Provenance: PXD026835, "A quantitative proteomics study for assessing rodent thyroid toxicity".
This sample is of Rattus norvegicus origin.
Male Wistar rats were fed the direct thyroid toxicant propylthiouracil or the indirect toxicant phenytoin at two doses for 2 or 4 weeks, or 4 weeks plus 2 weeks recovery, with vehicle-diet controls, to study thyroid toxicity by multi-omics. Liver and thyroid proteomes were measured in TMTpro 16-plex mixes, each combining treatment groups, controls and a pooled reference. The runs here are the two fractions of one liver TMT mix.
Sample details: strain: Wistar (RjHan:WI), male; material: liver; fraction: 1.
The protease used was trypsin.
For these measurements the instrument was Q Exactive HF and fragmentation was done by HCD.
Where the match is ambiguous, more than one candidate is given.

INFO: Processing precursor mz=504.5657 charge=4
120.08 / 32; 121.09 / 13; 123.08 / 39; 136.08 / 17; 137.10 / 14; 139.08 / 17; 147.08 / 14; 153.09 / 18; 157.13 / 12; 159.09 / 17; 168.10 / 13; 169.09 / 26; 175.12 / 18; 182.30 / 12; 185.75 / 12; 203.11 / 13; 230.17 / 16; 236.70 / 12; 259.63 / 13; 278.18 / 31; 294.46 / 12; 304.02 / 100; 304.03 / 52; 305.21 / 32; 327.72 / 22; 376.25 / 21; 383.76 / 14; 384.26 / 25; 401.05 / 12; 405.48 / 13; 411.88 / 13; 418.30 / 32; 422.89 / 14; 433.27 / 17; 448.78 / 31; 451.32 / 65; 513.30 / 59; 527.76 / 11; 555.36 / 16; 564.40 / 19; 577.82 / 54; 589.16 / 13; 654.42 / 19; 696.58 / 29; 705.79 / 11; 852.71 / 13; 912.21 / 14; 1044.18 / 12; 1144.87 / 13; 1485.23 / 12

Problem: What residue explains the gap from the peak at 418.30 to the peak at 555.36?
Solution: For a gap of 137.06, the match is histidine (H), with residue mass 137.06.

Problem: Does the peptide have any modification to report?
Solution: Modified: yes (a TMTpro tag on the N-terminus and a TMTpro tag on K12).

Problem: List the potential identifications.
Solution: [TMTpro]-LHVLEEELLALK[TMTpro] (99%)

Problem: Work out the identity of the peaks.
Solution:
- 451.32: y1
- 513.30: b6^2+
- 577.82: b7^2+
- 418.30: b1
- 305.21: whole tag
- 278.18: b2^2+
- 448.78: b5^2+
- 384.26: b4^2+
- 327.72: b3^2+
- 654.42: b3
- 564.40: y2
- 555.36: b2